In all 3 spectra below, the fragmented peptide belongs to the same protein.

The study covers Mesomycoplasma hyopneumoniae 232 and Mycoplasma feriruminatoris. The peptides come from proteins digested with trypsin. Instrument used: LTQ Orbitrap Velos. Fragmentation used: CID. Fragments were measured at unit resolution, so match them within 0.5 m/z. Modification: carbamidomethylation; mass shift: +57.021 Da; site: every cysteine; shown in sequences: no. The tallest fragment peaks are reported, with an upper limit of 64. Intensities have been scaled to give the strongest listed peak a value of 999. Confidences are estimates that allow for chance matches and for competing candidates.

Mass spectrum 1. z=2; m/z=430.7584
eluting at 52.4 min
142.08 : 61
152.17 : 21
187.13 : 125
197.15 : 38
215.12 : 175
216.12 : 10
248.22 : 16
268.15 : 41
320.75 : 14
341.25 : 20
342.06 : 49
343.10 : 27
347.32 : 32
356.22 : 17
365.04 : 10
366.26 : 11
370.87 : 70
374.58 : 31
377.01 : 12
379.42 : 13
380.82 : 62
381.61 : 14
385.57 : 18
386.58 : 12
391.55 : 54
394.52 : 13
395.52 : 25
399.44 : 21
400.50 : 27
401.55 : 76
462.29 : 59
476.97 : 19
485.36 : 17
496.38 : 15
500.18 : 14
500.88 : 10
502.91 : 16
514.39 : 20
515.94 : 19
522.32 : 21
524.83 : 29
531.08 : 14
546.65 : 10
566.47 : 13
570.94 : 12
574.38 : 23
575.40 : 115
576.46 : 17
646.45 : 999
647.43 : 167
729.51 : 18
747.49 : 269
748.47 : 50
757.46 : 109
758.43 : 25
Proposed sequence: ITALDLSK - 0.99
Explained peaks: a2 = 187.13; b2-18 = 197.15; b2 = 215.12; b3-18 = 268.15; y3 = 347.32; b4 = 399.44; y4 = 462.29; y5 = 575.40; y5 isotope = 576.46; y6 = 646.45; y6 isotope = 647.43; y7 = 747.49; y7 isotope = 748.47

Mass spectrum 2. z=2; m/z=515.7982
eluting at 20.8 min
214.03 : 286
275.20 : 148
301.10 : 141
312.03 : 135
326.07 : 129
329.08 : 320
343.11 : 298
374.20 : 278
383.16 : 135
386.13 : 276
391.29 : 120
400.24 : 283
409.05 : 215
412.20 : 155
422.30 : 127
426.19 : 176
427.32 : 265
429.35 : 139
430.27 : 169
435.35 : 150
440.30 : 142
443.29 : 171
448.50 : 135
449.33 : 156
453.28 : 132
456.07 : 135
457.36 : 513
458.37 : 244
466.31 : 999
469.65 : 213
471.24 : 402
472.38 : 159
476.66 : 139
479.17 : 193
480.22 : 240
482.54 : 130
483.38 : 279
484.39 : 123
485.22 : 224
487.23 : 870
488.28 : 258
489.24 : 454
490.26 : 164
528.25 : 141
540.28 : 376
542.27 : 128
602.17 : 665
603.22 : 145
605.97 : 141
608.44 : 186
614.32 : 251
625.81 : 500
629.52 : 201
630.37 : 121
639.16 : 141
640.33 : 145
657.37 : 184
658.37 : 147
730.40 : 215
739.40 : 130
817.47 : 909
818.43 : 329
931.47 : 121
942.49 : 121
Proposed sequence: VNSQIDVKK - 0.99
Explained peaks: b2 = 214.03; y2 = 275.20; b3 = 301.10; y3 = 374.20; y8(2+) = 466.31; y4 = 489.24; y4 isotope = 490.26; b5 = 542.27; y5 = 602.17; y5 isotope = 603.22; y6 = 730.40; y7 = 817.47; y7 isotope = 818.43; y8 = 931.47

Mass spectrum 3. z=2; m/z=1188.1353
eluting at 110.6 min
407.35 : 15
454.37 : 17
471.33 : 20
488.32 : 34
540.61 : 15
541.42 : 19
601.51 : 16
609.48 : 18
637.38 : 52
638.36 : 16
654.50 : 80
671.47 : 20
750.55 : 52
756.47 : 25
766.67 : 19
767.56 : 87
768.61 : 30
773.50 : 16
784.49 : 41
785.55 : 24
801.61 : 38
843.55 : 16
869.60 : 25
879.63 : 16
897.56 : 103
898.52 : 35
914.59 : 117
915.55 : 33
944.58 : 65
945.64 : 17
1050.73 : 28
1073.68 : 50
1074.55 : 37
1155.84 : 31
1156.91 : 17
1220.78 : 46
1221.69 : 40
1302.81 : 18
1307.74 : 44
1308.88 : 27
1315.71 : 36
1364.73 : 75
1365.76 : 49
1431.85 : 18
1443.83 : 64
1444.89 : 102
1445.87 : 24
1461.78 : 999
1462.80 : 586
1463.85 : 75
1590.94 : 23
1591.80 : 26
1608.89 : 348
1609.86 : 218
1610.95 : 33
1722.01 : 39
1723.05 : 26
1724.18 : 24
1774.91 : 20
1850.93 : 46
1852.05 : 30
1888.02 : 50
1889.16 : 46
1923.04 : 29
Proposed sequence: NLILAEIFPGSFETNQINQVK - 0.99
Explained peaks: b4 = 454.37; y4-17 = 471.33; y4 = 488.32; y5 = 601.51; b6-17 = 637.38; b6-17 isotope = 638.36; b6 = 654.50; b7-17 = 750.55; b7 = 767.56; b7 isotope = 768.61; y7 = 843.55; b8-17 = 897.56; b8-17 isotope = 898.52; b8 = 914.59; b8 isotope = 915.55; y8 = 944.58; y8 isotope = 945.64; b10-18 = 1050.73; y9 = 1073.68; y9 isotope = 1074.55; b11 = 1155.84; b11 isotope = 1156.91; y10 = 1220.78; y10 isotope = 1221.69; b12 = 1302.81; y11 = 1307.74; y11 isotope = 1308.88; y12 = 1364.73; y12 isotope = 1365.76; b13 = 1431.85; y13-18 = 1443.83; y13-17 = 1444.89; y13-17 isotope = 1445.87; y13 = 1461.78; y13 isotope = 1462.80; y14-18 = 1590.94; y14-17 = 1591.80; y14 = 1608.89; y14 isotope = 1609.86; y15 = 1722.01; y15 isotope = 1723.05; b16 = 1774.91; y16 = 1850.93; y16 isotope = 1852.05; b17 = 1888.02; b17 isotope = 1889.16

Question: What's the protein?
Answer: Leucine-rich repeat domain-containing protein (mhp555, Q600A1, Mesomycoplasma hyopneumoniae).

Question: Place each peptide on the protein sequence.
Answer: VNSQIDVKK (82-90), ITALDLSK (210-217), NLILAEIFPGSFETNQINQVK (218-238).

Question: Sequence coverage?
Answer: They cover 38 of 278 residues (14%).